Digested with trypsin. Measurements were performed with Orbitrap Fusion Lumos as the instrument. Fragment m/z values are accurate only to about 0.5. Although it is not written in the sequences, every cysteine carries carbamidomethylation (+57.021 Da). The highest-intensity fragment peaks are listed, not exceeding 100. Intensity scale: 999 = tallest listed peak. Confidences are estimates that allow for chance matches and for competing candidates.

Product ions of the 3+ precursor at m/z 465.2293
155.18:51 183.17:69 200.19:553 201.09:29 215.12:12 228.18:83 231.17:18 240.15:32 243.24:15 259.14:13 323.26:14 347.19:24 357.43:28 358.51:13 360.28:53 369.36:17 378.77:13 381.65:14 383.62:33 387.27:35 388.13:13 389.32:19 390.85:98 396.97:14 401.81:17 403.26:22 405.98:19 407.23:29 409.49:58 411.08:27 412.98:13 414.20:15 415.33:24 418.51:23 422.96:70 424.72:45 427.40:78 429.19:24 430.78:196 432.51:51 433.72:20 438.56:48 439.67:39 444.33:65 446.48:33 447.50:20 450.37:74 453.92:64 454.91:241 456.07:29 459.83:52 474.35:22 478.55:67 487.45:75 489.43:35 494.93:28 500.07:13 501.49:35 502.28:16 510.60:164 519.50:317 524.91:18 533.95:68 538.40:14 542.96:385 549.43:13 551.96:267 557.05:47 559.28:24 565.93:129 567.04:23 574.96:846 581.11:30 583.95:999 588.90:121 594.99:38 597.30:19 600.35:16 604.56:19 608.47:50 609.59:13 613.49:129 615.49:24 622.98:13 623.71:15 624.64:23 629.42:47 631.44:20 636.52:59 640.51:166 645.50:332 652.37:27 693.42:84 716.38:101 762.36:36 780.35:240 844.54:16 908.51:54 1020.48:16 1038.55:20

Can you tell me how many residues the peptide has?
Its length is 12 residues.

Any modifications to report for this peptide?
Yes, namely oxidation on M8.

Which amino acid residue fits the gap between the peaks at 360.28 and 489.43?
They sit 129.15 apart, and that matches glutamate (E) (residue mass 129.04).

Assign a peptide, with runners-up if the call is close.
NIEEKSGM(+15.99)EGRK
Match probability: 99%

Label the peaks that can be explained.
360.28: y3; 489.43: y4; 693.42: y6; 347.19: y6++; 780.35: y7; 390.85: y7++; 908.51: y8; 454.91: y8++; 519.50: y9++; 583.95: y10++; 640.51: y11++; 228.18: b2; 574.96: y10-H2O++; 200.19: a2; 510.60: y9-H2O++ or y9-NH3++

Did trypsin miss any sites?
missed=2; after K5 and R11.

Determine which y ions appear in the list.
y3, y4, y6, y7, y8, y9, y10 and y11.

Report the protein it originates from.
Troponin I, fast skeletal muscle (TNNI2, A0ABM5F8N1), residues 186 to 197.